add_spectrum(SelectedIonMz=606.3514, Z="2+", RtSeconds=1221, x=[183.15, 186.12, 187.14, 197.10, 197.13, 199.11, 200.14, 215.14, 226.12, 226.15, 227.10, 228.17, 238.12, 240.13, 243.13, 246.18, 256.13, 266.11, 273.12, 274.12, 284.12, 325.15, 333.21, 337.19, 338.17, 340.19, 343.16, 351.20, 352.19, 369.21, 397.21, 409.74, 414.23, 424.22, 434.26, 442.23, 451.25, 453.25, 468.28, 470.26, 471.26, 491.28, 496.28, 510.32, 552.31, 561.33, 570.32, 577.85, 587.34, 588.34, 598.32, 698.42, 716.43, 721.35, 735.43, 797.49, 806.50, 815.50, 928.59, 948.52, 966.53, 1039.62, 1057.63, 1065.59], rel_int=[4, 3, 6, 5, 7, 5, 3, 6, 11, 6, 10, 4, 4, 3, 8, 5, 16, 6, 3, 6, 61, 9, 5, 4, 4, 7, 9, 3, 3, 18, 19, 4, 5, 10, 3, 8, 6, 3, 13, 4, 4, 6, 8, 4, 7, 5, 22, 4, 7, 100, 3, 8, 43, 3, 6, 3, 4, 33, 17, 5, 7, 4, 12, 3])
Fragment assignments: y2 +VK = 246.18 | y3 +S = 333.21 | y4 +T = 434.26 | y5 +G = 491.28 | y6 +P = 588.34 | y7 +K = 716.43 | y8 +V = 815.50 | y9 +L = 928.59 | y10 +E = 1057.63 | b2 +[Carbamidomethyl]-PE = 284.12 | b3 +L = 397.21 | b4 +V = 496.28 | b9 = 966.53 | b10 +V = 1065.59 | y2-18 = 228.17 | y6-18 = 570.32 | y7-18 = 698.42 | y8-18 = 797.49 | y10-18 = 1039.62 | b2-18 = 266.11 | b9-18 = 948.52 | a2 = 256.13 | a3 = 369.21 | a4 = 468.28 | internal EL-28 = 215.14 | internal KP = 226.15 | internal EL = 243.13 | internal PGTS = 343.16 | internal PGTSV = 442.23
Leading candidate: [Carbamidomethyl]-PELVKPGTSVK
Conf.: probable
Could also be: none found
PTMs: carbamidomethylation on the N-terminus | Calculated monoisotopic mass: 1210.6921 Da | Error: -3.2 ppm | Intensity explained: 72% | Bond coverage: 10 of 10 | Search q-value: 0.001 | Precursor neutral mass: 1210.688 Da | Order not shown by the fragments: none

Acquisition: Protease: trypsin. Tandem mass spectra were obtained on Q Exactive by means of HCD fragmentation.